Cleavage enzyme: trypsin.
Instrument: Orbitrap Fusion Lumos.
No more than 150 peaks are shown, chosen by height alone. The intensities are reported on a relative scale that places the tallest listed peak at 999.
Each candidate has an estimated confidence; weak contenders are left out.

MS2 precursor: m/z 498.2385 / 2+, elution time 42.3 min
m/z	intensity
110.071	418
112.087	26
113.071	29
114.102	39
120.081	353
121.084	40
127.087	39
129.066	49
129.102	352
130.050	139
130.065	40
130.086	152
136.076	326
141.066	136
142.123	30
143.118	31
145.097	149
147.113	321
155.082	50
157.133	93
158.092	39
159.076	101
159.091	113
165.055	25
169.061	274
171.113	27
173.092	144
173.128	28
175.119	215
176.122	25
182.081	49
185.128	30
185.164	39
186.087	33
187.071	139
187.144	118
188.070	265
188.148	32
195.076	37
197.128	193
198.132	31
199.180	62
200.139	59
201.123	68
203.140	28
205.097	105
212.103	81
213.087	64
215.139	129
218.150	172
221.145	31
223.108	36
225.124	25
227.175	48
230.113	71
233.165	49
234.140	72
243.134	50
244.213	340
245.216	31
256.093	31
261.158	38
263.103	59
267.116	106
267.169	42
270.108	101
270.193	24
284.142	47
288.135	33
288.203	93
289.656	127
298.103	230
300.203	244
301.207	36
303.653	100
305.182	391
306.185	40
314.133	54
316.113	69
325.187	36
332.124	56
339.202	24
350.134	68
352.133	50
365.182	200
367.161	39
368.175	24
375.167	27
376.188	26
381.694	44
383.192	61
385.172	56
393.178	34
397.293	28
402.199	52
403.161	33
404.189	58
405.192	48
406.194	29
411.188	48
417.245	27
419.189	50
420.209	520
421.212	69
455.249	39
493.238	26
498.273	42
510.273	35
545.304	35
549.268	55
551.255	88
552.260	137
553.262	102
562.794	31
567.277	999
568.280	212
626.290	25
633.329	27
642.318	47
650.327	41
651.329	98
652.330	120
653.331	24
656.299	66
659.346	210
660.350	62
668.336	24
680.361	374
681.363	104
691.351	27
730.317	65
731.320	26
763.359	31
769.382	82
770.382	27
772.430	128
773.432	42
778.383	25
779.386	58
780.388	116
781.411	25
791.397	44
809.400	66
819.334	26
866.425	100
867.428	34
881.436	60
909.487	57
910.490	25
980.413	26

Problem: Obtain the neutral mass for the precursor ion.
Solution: That works out to 994.462 Da: (m/z − 1.00728) × 2.

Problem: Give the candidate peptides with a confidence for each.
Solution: EGELFDSAK 99%

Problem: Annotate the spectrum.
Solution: imm F = 120.081 | imm F M+1 = 121.084 | y1-H2O = 129.102 | y1-NH3 = 130.086 | y1 = 147.113 | a2 = 159.076 | b2-H2O = 169.061 | b2 = 187.071 | y2-H2O = 200.139 | y2-NH3 = 201.123 | y2 = 218.150 | y5(2+) = 284.142 | b3-H2O = 298.103 | y3 = 305.182 | y3 M+1 = 306.185 | b3 = 316.113 | int. FDS-H2O = 332.124 | int. FDS = 350.134 | int. LFD = 376.188 | y4-H2O = 402.199 | b4-H2O = 411.188 | y4 = 420.209 | y4 M+1 = 421.212 | y5-H2O = 549.268 | y5 = 567.277 | y5 M+1 = 568.280 | y6 = 680.361 | y6 M+1 = 681.363 | y7-H2O = 791.397 | y7 = 809.400 | y8 = 866.425 | y8 M+1 = 867.428
Apparently also in the isolation window: LTQVFGGDR, charge 2, m/z 496.76; its peaks: y1 = 175.119 | b2 = 215.139 | y4 = 404.189 | y5 = 551.255 | y6 = 650.327 | y7 = 778.383